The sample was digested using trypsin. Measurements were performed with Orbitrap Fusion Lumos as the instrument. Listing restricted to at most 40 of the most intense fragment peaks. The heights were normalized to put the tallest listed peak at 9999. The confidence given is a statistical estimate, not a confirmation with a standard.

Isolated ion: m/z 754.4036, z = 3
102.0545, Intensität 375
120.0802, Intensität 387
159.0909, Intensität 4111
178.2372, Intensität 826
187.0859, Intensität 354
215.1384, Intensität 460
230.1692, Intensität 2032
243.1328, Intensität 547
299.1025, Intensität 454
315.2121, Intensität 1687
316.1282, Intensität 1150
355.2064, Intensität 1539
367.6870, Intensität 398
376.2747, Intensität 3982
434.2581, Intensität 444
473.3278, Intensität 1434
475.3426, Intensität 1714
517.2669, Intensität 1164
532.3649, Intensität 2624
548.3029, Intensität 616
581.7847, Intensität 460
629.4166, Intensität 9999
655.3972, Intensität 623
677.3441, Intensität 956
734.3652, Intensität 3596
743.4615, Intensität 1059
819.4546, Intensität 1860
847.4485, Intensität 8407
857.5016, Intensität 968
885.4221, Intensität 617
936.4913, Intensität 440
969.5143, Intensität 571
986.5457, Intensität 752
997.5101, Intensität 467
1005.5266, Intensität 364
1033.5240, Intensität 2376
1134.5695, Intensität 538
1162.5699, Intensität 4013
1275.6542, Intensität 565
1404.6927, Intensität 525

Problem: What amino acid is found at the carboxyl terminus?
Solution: Lysine [K].

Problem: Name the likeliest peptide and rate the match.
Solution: [TMT6plex]-GFNEGLWEIENNPGVK[TMT6plex]
Confidence: 0.99
Next best: none

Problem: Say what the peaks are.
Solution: 102.0545 = Imm-E; 120.0802 = Imm-F; 159.0909 = Imm-W; 215.1384 = internal-EI-CO; 230.1692 = whole tag; 243.1328 = internal-EI; 315.2121 = y4++; 316.1282 = internal-WE; 376.2747 = y1+; 434.2581 = b2+; 475.3426 = y2+; 532.3649 = y3+; 548.3029 = b3+; 629.4166 = y4+; 677.3441 = b4+; 734.3652 = b5+; 743.4615 = y5+; 819.4546 = a6+; 847.4485 = b6+; 857.5016 = y6+; 969.5143 = y7-NH3+; 986.5457 = y7+; 1005.5266 = a7+; 1033.5240 = b7+; 1134.5695 = a8+; 1162.5699 = b8+; 1275.6542 = b9+; 1404.6927 = b10+